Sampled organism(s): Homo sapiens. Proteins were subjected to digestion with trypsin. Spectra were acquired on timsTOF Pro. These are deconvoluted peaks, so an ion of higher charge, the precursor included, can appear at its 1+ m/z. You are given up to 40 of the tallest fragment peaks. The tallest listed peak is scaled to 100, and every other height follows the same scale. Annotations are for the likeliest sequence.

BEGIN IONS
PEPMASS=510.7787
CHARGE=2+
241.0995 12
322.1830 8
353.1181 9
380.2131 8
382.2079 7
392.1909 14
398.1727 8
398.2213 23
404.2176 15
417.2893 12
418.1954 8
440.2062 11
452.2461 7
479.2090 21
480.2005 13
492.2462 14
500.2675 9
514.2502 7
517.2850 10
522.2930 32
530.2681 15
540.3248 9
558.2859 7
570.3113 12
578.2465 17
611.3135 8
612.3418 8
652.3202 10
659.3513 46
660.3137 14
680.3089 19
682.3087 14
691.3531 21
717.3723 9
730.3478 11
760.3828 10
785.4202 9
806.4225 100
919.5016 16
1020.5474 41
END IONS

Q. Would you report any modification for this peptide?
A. None.

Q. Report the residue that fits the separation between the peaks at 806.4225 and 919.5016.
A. Subtraction gives 113.0791, which matches the residue mass of leucine or isoleucine (L/I) (113.0841).

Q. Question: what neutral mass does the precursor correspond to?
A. Using (m/z − 1.00728) × 2, the mass is 1019.543 Da.

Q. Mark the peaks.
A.
mz,ion
806.4225,y6
659.3513,y5
1020.5474,parent
522.2930,y4
398.2213,int. IFH
919.5016,y7
380.2131,b6 2+

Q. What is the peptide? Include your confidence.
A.
- TIFHLFDK (prob. 0.99)

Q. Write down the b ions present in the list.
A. b6.

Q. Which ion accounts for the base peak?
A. At m/z 806.4225 the ion is y6, which denotes the last 6 residues (FHLFDK), charge 1+.

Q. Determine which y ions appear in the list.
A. y4, y5, y6 and y7.